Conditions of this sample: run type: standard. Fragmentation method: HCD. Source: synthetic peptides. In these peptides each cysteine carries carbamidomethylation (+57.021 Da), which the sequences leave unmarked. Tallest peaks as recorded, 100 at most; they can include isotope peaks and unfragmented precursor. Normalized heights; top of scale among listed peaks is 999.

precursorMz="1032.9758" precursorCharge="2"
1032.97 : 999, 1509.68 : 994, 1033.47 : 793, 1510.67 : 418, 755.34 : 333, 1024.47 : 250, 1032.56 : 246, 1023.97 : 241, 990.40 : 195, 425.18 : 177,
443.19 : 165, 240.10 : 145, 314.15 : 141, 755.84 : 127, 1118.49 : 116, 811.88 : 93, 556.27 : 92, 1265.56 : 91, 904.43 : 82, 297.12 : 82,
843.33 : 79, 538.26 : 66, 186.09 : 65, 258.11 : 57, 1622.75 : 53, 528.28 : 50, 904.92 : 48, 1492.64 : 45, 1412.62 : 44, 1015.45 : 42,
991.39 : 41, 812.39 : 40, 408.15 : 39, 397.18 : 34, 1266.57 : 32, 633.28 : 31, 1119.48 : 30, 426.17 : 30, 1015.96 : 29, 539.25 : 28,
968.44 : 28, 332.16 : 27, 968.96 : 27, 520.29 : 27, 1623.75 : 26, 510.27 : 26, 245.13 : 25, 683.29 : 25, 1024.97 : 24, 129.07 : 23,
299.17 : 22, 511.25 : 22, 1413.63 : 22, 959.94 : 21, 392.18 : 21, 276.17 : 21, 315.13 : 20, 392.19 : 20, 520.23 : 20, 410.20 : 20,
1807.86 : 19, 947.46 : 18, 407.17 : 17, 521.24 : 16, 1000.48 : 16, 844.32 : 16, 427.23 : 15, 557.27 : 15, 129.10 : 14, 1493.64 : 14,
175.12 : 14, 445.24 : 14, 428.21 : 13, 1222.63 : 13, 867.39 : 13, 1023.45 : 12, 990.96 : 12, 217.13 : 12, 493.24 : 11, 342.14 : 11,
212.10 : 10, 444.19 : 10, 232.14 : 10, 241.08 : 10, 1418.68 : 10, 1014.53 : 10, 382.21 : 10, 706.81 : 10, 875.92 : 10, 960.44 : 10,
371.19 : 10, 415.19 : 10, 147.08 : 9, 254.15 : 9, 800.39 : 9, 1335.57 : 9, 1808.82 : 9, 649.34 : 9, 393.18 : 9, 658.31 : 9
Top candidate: EQGQIPFFKFCYQCGR
Conf.: high
Other contenders: none
Modified residues: only the fixed ones; Chemical formula: C93H133N25O25S2; Theoretical neutral mass: 2063.9346 Da; Precursor mass error: +1.2 ppm; Cleavages seen: 14 of 15; Residues the ladder does not order: E1-Q2
Fragment matches: 175.12: y1, 186.09: QG internal, 217.13: PF-CO internal, 232.14: y2, 240.10: b2-H2O, 241.08: b2-NH3, 245.13: PF internal, 258.11: b2, 276.17: FK internal, 297.12: b3-H2O, 299.17: GQI internal, 314.15: QGQ internal, 315.13: b3, 392.18: y3, 393.18: y3 iso1, 415.19: a4, 425.18: b4-H2O, 426.17: b4-NH3, 427.23: QGQI internal, 443.19: b4, 444.19: b4 iso1, 520.23: y4, 520.29: PFFK internal, 528.28: a5, 538.26: b5-H2O, 539.25: b5-NH3, 556.27: b5, 557.27: b5 iso1, 633.28: y9++, 683.29: y5, 706.81: y10++, 755.34: y11++, 755.84: y11++ iso1, 800.39: b7, 811.88: y12++, 812.39: y12++ iso1, 843.33: y6, 844.32: y6 iso1, 867.39: y13-NH3++, 875.92: y13++, 904.43: y14++, 904.92: y14++ iso1, 947.46: b8, 959.94: y15-NH3++, 960.44: y15-NH3++ iso1, 990.40: y7, 991.39: y7 iso1, 1023.97: parent-H2O++, 1024.47: parent-H2O++ iso1, 1024.97: parent-H2O++ iso2, 1032.97: parent++, 1033.47: parent++ iso1, 1118.49: y8, 1119.48: y8 iso1, 1222.63: b10, 1265.56: y9, 1266.57: y9 iso1, 1412.62: y10, 1413.63: y10 iso1, 1492.64: y11-NH3, 1493.64: y11-NH3 iso1, 1509.68: y11, 1510.67: y11 iso1, 1622.75: y12, 1623.75: y12 iso1, 1807.86: y14